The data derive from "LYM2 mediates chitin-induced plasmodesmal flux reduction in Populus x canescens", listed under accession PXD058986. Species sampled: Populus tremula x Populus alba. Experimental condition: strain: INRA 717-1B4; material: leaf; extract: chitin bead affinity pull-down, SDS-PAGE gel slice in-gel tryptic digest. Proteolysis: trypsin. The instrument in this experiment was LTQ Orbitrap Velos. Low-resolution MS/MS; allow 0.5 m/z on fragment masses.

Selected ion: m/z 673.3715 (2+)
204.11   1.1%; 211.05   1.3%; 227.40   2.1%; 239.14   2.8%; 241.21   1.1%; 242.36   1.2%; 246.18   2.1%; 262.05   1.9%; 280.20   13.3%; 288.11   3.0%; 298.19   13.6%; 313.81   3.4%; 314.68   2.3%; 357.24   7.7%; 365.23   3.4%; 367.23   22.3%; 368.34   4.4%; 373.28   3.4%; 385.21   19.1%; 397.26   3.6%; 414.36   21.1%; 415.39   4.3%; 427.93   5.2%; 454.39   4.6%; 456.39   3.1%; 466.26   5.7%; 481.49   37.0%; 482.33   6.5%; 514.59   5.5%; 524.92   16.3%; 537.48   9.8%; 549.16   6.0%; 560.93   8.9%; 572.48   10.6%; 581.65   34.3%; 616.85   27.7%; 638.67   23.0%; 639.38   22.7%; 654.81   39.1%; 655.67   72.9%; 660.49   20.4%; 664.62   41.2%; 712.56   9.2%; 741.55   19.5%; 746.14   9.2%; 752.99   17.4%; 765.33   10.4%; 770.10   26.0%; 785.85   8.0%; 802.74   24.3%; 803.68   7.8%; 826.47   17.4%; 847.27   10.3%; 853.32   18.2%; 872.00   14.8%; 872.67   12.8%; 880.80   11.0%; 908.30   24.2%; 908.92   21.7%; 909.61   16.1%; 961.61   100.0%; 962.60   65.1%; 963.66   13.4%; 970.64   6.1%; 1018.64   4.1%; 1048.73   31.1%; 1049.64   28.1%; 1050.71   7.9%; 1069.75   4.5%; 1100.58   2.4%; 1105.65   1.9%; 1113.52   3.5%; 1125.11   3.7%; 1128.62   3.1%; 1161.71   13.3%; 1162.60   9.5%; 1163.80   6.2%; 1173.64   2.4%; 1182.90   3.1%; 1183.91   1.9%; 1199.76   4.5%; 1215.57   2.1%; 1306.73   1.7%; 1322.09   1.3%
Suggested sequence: SPLSPVDLATFAK (confidence 0.99)
PTMs: none
Formula: C62H100N14O19
Theoretical neutral mass: 1344.7289 Da
Precursor error: -0.3 ppm
Neutral mass: 1344.728 Da
Termini: one end was not made by the enzyme
Order taken from the database: S1-P2, P5-V6, D7-L8
Peak annotations: b3-H2O (280.20), b3 (298.19), a4 (357.24), y3 (365.23), b4-H2O (367.23), b4-H2O 13C (368.34), b4 (385.21), a5 (454.39), y4 (466.26), y9++ (481.49), y10++ (524.92), y5 (537.48), y11++ or b6 (581.65), parent-H2O++ (664.62), y7 (765.33), b9 (880.80), y9 (961.61), y9 13C (962.60), y10 (1048.73), b11 (1128.62), y11 (1161.71), y11 13C (1162.60), b12 (1199.76)